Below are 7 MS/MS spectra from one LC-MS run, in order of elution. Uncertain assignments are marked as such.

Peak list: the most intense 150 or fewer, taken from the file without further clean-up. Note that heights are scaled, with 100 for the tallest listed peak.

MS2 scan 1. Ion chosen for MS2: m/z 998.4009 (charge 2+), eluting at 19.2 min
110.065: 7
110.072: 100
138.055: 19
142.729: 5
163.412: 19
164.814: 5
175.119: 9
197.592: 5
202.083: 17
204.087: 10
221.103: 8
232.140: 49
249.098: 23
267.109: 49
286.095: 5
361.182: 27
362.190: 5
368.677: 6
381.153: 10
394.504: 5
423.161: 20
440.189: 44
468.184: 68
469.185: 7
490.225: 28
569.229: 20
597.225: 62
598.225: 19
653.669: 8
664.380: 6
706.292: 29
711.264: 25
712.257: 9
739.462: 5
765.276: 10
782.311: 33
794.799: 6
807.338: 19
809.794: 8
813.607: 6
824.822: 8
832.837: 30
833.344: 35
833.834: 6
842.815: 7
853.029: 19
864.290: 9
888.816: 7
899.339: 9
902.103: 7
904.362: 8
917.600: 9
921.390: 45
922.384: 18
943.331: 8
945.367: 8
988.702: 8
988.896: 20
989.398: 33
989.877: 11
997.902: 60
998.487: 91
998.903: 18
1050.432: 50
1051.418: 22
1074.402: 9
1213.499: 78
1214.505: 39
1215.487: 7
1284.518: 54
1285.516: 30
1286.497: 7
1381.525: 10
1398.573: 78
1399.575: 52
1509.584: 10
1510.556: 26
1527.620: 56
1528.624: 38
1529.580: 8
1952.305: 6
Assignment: SNEHENAYENTSEEEGR as its M+1 isotope
Assignment confidence: high
Elemental formula: C78H115N25O37
Monoisotopic mass: 1993.7886 Da
What each peak is: [(110.072, "imm(H)"), (175.119, "y1"), (202.083, "b2"), (232.140, "y2"), (249.098, "internal EH-H2O"), (267.109, "internal EH"), (361.182, "y3"), (362.190, "y3 M+1"), (381.153, "internal NEH"), (440.189, "a4"), (468.184, "b4"), (469.185, "b4 M+1"), (490.225, "y4"), (569.229, "a5"), (597.225, "b5"), (598.225, "b5 M+1"), (706.292, "y6"), (711.264, "b6"), (765.276, "b7-NH3"), (782.311, "b7"), (807.338, "y7"), (832.837, "y14^2"), (833.344, "y14^2 M+1"), (904.362, "y8-NH3"), (921.390, "y8"), (945.367, "b8"), (988.896, "p-H2O^2"), (989.398, "p-NH3^2"), (997.902, "p^2"), (1050.432, "y9"), (1074.402, "b9"), (1213.499, "y10"), (1214.505, "y10 M+1"), (1284.518, "y11"), (1285.516, "y11 M+1"), (1398.573, "y12"), (1399.575, "y12 M+1"), (1509.584, "y13-H2O"), (1527.620, "y13"), (1528.624, "y13 M+1")]

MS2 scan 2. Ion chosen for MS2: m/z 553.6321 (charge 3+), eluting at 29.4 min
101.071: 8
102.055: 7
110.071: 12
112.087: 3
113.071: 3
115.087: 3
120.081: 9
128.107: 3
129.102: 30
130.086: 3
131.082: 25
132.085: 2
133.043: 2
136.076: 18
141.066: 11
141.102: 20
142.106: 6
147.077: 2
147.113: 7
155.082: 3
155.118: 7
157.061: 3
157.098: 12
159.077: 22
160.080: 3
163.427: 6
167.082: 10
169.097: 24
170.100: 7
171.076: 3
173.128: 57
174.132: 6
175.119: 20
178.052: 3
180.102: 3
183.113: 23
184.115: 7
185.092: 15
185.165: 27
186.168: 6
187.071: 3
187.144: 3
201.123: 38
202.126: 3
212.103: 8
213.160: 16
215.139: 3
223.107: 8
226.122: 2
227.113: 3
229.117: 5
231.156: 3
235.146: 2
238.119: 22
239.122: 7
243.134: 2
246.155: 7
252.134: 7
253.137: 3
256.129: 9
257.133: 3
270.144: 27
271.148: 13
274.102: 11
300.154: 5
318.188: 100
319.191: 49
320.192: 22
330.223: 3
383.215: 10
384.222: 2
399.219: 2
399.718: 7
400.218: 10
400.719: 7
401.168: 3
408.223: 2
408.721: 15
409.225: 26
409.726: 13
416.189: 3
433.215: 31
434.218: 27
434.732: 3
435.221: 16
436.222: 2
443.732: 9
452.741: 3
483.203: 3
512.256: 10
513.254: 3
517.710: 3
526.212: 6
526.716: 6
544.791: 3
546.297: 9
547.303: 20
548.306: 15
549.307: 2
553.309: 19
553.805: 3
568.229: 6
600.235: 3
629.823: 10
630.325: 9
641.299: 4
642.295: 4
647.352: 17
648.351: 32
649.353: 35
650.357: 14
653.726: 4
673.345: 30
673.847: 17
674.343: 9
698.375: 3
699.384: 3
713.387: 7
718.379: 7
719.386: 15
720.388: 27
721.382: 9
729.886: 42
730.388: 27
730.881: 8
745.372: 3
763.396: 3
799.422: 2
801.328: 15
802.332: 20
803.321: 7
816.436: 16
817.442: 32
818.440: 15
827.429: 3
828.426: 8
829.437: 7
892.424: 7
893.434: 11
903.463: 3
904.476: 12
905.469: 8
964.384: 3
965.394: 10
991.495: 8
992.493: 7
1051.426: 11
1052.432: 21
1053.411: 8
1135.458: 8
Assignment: TVISSTNSRPTGVPSR
Assignment confidence: low
What each peak is: [(112.087, "imm(R-NH3)"), (173.128, "a2"), (174.132, "a2 M+1"), (175.119, "y1"), (180.102, "y3^2"), (183.113, "b2-H2O"), (184.115, "b2-H2O M+1"), (201.123, "b2"), (202.126, "b2 M+1"), (629.823, "y12^2"), (630.325, "y12^2 M+1"), (673.345, "y13^2"), (673.847, "y13^2 M+1"), (674.343, "y13^2 M+2"), (699.384, "b14^2"), (713.387, "y7"), (721.382, "y14-NH3^2"), (729.886, "y14^2"), (730.388, "y14^2 M+1")]

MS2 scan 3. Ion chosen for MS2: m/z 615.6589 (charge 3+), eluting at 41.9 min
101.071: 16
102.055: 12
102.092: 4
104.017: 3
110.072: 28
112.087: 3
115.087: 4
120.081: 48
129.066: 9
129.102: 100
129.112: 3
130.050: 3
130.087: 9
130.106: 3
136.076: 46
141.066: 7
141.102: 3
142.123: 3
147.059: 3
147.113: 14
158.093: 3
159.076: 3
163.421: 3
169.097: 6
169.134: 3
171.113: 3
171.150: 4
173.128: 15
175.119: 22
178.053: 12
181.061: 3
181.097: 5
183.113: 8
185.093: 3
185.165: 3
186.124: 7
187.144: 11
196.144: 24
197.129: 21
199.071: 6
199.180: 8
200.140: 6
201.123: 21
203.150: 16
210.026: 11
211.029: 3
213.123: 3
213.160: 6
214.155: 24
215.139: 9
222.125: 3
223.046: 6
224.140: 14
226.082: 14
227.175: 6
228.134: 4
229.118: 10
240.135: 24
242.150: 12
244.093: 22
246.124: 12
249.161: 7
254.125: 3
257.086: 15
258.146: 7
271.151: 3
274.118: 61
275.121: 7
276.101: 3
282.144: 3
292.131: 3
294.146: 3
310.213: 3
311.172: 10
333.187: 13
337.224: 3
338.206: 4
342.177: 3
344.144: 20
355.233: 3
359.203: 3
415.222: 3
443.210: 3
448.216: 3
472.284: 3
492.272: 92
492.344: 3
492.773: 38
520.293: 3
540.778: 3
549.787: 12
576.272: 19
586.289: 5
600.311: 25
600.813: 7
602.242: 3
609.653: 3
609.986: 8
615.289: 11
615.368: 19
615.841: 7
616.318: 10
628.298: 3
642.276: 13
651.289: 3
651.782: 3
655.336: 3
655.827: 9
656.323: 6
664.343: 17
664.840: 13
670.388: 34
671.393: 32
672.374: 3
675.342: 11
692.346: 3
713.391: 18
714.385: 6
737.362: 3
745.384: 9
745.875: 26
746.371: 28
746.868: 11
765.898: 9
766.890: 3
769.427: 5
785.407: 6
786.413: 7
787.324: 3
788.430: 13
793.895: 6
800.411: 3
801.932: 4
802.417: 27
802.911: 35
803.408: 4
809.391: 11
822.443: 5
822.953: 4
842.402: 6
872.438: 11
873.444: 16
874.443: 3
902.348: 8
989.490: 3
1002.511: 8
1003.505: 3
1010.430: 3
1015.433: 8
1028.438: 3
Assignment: QLIYQTNS[Formyl]RPTGVPSR
Assignment confidence: medium
What each peak is: [(101.071, "a1"), (112.087, "imm(R-NH3)"), (129.112, "imm(R)"), (136.076, "imm(Y)"), (158.093, "y1-NH3"), (175.119, "y1"), (214.155, "a2"), (224.140, "b2-H2O"), (242.150, "b2"), (258.146, "y5^2"), (337.224, "b3-H2O"), (338.206, "b3-NH3"), (342.177, "y3-NH3"), (355.233, "b3"), (359.203, "y3"), (540.778, "y10-H2O^2"), (549.787, "y10^2"), (600.311, "y11^2"), (600.813, "y11^2 M+1"), (609.653, "p-H2O^3"), (609.986, "p-NH3^3"), (655.336, "y12-H2O^2"), (655.827, "y12-NH3^2"), (656.323, "y12-NH3^2 M+1"), (664.343, "y12^2"), (664.840, "y12^2 M+1"), (713.391, "y7"), (737.362, "y13-NH3^2"), (745.875, "y13^2"), (746.371, "y13^2 M+1"), (746.868, "y13^2 M+2"), (793.895, "y14-NH3^2"), (802.417, "y14^2")]

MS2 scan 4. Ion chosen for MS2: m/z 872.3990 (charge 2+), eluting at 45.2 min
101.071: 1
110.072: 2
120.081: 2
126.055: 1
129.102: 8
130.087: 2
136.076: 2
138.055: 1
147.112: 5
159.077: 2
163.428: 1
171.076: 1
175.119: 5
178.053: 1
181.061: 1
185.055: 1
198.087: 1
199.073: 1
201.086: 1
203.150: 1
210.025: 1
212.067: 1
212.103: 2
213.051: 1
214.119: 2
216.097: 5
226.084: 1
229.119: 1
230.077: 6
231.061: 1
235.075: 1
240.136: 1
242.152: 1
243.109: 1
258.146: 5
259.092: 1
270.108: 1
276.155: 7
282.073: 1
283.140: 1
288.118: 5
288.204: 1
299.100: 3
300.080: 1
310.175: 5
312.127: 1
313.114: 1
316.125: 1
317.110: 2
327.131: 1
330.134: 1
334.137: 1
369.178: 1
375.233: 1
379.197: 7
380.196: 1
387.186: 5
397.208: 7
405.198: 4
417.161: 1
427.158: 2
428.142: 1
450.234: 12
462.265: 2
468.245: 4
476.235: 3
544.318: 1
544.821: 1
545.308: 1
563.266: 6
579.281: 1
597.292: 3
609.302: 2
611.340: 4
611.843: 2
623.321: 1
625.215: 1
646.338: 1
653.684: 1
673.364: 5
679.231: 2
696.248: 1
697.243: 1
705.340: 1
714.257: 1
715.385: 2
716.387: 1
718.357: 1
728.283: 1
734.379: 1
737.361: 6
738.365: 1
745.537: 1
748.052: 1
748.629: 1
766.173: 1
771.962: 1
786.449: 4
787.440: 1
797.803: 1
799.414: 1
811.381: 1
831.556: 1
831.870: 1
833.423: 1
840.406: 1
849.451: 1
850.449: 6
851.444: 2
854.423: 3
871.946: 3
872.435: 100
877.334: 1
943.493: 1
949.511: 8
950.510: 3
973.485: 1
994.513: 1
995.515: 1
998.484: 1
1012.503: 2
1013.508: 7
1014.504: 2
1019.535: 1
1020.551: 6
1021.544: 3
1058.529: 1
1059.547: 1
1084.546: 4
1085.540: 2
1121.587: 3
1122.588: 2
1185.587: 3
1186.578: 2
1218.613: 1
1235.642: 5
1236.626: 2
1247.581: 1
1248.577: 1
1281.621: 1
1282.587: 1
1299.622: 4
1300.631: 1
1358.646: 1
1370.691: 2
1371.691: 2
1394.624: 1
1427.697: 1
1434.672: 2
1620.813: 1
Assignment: DNSQNTAYLQM[Oxidation]N[Deamidated]SLK
Assignment confidence: fairly high
Elemental formula: C71H114N20O29S
Monoisotopic mass: 1742.7781 Da
What each peak is: [(101.071, "imm(Q)"), (129.102, "y1-H2O"), (130.087, "y1-NH3"), (136.076, "imm(Y)"), (147.112, "y1"), (212.067, "b2-H2O"), (213.051, "b2-NH3"), (230.077, "b2"), (299.100, "b3-H2O"), (300.080, "b3-NH3"), (317.110, "b3"), (427.158, "b4-H2O"), (428.142, "b4-NH3"), (462.265, "y4"), (609.302, "y5"), (705.340, "y12-H2O^2"), (714.257, "b7-NH3"), (737.361, "y6"), (738.365, "y6 M+1"), (833.423, "y7-NH3"), (840.406, "p-CH4SO^2"), (850.449, "y7"), (877.334, "b8-NH3"), (949.511, "y8-CH4SO"), (950.510, "y8-CH4SO M+1"), (1013.508, "y8"), (1014.504, "y8 M+1"), (1020.551, "y9-CH4SO"), (1084.546, "y9"), (1085.540, "y9 M+1"), (1121.587, "y10-CH4SO"), (1122.588, "y10-CH4SO M+1"), (1185.587, "y10"), (1235.642, "y11-CH4SO"), (1281.621, "y11-H2O"), (1282.587, "y11-NH3"), (1299.622, "y11"), (1300.631, "y11 M+1"), (1427.697, "y12")]

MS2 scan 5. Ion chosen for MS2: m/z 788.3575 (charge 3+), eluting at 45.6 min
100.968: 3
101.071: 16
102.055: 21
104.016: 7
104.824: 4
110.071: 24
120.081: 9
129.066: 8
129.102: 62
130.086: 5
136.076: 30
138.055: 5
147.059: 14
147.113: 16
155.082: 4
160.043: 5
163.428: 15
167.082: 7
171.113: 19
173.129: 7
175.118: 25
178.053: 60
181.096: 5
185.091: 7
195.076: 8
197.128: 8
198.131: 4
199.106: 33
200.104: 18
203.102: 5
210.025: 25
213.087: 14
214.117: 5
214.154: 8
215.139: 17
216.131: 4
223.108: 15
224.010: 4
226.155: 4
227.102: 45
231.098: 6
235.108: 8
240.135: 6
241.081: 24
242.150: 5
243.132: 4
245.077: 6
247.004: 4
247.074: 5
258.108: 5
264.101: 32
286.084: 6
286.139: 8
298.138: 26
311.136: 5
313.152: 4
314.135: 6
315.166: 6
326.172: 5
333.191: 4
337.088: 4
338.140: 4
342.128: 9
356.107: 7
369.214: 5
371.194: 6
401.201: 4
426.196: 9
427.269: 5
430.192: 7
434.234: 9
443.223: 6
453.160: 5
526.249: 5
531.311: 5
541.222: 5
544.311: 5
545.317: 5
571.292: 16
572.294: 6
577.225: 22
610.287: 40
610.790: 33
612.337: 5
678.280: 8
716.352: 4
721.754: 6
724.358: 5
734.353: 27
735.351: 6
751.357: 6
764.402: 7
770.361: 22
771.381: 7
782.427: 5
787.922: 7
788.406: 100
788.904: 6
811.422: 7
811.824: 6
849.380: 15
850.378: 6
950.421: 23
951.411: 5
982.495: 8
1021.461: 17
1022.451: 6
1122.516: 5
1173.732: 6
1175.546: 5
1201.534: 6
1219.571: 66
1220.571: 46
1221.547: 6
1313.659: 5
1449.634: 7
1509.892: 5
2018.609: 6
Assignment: EEDPEAQLTEPTATDYHTASR as its M+2 isotope
Assignment confidence: high
Elemental formula: C98H149N27O41
Monoisotopic mass: 2360.0404 Da
What each peak is: [(101.071, "imm(Q)"), (102.055, "a1"), (110.071, "imm(H)"), (136.076, "imm(Y)"), (175.118, "y1"), (231.098, "a2"), (241.081, "b2-H2O"), (298.138, "internal PEA"), (333.191, "y3"), (342.128, "internal EDP"), (356.107, "b3-H2O"), (426.196, "internal PEAQ"), (434.234, "y4"), (453.160, "b4-H2O"), (571.292, "y5"), (572.294, "y5 M+1"), (610.287, "y11^2"), (610.790, "y11^2 M+1"), (716.352, "y6-H2O"), (734.353, "y6"), (735.351, "y6 M+1"), (849.380, "y7"), (850.378, "y7 M+1"), (950.421, "y8"), (1021.461, "y9"), (1122.516, "y10"), (1219.571, "y11"), (1220.571, "y11 M+1"), (1449.634, "y13")]

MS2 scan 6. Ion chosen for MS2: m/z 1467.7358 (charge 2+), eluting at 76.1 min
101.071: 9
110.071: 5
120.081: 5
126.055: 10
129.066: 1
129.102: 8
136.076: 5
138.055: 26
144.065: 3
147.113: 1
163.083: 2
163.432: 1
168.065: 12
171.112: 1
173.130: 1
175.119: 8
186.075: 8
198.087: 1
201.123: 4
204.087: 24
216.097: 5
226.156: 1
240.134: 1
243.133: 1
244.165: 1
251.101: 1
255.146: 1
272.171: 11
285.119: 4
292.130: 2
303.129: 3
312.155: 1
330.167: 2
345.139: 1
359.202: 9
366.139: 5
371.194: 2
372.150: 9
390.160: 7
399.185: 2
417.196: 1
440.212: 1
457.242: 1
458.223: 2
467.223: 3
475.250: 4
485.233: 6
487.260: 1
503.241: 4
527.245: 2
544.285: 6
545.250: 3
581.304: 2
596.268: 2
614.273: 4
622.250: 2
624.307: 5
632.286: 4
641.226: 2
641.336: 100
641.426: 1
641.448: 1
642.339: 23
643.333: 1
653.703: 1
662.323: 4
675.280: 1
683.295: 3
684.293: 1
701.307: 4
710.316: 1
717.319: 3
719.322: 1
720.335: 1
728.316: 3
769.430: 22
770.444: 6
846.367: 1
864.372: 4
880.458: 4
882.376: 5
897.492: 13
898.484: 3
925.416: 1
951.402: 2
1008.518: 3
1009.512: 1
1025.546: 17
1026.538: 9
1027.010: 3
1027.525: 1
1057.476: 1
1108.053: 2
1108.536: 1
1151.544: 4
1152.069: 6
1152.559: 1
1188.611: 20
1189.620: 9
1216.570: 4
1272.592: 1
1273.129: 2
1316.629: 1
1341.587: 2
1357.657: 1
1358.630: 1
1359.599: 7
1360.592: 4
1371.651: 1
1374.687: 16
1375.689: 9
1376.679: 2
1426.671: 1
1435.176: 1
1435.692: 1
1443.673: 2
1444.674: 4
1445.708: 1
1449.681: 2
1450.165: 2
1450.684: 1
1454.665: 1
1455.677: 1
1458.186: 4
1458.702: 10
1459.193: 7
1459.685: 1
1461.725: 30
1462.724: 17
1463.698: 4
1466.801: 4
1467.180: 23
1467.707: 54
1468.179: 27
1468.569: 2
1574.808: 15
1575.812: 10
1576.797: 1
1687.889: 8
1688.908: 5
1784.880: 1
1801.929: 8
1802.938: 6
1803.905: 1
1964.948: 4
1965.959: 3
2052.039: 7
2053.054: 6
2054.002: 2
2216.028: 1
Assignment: SSQSLLHSDGASLLYWYQQKPGQSPR as its M+1 isotope
Assignment confidence: high
Elemental formula: C130H197N37O41
Monoisotopic mass: 2932.4468 Da
What each peak is: [(101.071, "imm(Q)"), (110.071, "imm(H)"), (129.066, "internal GA"), (136.076, "imm(Y)"), (173.130, "internal SL-CO"), (175.119, "y1"), (198.087, "internal SQ-H2O"), (201.123, "internal SL"), (216.097, "internal SQ"), (226.156, "internal KP"), (255.146, "y2-NH3"), (272.171, "y2"), (285.119, "b3-H2O"), (292.130, "internal YQ"), (303.129, "b3"), (359.202, "y3"), (372.150, "b4-H2O"), (390.160, "b4"), (467.223, "internal PGQSP"), (475.250, "a5"), (485.233, "b5-H2O"), (487.260, "y4"), (503.241, "b5"), (544.285, "y5"), (624.307, "y6-NH3"), (641.336, "y6"), (642.339, "y6 M+1"), (769.430, "y7"), (880.458, "y8-NH3"), (897.492, "y8"), (1008.518, "y9-NH3"), (1025.546, "y9"), (1188.611, "y10"), (1189.620, "y10 M+1"), (1357.657, "y11-NH3"), (1371.651, "b25-NH3^2"), (1374.687, "y11"), (1375.689, "y11 M+1"), (1458.702, "p-NH3^2"), (1459.193, "p-NH3^2 M+1"), (1459.685, "p-NH3^2 M+2")]

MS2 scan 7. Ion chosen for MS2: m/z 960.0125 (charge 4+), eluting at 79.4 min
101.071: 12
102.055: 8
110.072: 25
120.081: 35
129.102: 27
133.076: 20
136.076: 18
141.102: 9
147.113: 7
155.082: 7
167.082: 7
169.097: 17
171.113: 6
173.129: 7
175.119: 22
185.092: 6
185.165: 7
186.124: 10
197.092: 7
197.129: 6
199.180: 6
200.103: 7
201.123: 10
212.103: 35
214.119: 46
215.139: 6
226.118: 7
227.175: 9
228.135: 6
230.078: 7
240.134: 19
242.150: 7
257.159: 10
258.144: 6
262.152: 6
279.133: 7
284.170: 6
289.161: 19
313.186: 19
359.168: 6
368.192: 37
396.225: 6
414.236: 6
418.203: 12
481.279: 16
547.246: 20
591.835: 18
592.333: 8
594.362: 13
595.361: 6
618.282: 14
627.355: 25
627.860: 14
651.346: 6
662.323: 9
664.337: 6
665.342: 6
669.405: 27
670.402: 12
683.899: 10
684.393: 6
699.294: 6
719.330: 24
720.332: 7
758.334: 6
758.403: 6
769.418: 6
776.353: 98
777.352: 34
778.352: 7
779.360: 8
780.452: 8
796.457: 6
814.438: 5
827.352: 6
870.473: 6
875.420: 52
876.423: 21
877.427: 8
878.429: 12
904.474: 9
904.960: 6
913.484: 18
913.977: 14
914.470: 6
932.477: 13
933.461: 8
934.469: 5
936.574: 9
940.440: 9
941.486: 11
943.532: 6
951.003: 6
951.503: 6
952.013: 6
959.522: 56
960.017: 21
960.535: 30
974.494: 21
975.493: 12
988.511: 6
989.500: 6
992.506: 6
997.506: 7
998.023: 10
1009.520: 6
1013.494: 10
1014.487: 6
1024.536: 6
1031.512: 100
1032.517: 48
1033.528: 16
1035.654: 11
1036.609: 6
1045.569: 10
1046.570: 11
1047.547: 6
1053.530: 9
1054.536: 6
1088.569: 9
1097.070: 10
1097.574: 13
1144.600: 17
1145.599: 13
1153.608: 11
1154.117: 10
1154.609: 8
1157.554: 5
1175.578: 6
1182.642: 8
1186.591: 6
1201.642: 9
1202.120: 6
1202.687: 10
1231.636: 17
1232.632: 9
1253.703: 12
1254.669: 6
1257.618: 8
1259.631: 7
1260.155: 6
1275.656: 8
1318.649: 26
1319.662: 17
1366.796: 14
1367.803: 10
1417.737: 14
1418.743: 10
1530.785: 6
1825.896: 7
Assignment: VNVTVRPGLVM[Oxidation]ALN[Deamidated]GSAEPAAQLLVSSIGVVGTAEENR as its M+1 isotope
Assignment confidence: fairly high
Elemental formula: C164H279N47O56S
Monoisotopic mass: 3835.0150 Da
Taxon: Sus scrofa
What each peak is: [(101.071, "imm(Q)"), (102.055, "imm(E)"), (141.102, "internal PA-CO"), (155.082, "internal PG"), (169.097, "internal PA"), (171.113, "internal GL"), (173.129, "internal VT-CO"), (175.119, "y1"), (186.124, "a2"), (197.092, "b2-NH3"), (199.180, "internal LL-CO"), (200.103, "internal AQ"), (201.123, "internal VT"), (214.119, "b2"), (227.175, "internal LL"), (240.134, "internal PAA"), (242.150, "internal QL"), (258.144, "internal SIG"), (289.161, "y2"), (313.186, "b3"), (368.192, "internal PAAQ"), (396.225, "b4-H2O"), (414.236, "b4"), (418.203, "y3"), (481.279, "internal PAAQL"), (547.246, "y4"), (591.835, "b11^2"), (592.333, "b11^2 M+1"), (594.362, "internal PAAQLL"), (595.361, "internal PAAQLL M+1"), (618.282, "y5"), (627.355, "b12^2"), (627.860, "b12^2 M+1"), (669.405, "b6"), (683.899, "b13^2"), (719.330, "y6"), (720.332, "y6 M+1"), (758.334, "y7-H2O"), (776.353, "y7"), (777.352, "y7 M+1"), (778.352, "y7 M+2"), (875.420, "y8"), (876.423, "y8 M+1"), (877.427, "y8 M+2"), (904.474, "b18-H2O^2"), (904.960, "b18-NH3^2"), (913.484, "b18^2"), (936.574, "b9"), (974.494, "y9"), (975.493, "y9 M+1"), (988.511, "b20-H2O^2"), (1013.494, "y10-H2O"), (1024.536, "b21-NH3^2"), (1031.512, "y10"), (1032.517, "y10 M+1"), (1033.528, "y10 M+2"), (1088.569, "b22-NH3^2"), (1097.070, "b22^2"), (1097.574, "b22^2 M+1"), (1144.600, "y11"), (1145.599, "y11 M+1"), (1153.608, "b23^2"), (1154.117, "b23^2 M+1"), (1154.609, "b23^2 M+2"), (1201.642, "b24-NH3^2"), (1231.636, "y12"), (1232.632, "y12 M+1"), (1253.703, "b12"), (1318.649, "y13"), (1319.662, "y13 M+1"), (1366.796, "b13"), (1367.803, "b13 M+1"), (1417.737, "y14"), (1418.743, "y14 M+1")]

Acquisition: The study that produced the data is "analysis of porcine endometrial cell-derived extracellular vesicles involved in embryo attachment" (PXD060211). Source species: Sus scrofa domesticus. Sample details: strain: primary endometrial cells; material: extracellular vesicles from cell culture medium; medium: DMEM without fetal bovine serum. The sample was digested using trypsin. Tandem mass spectra were obtained on Q Exactive.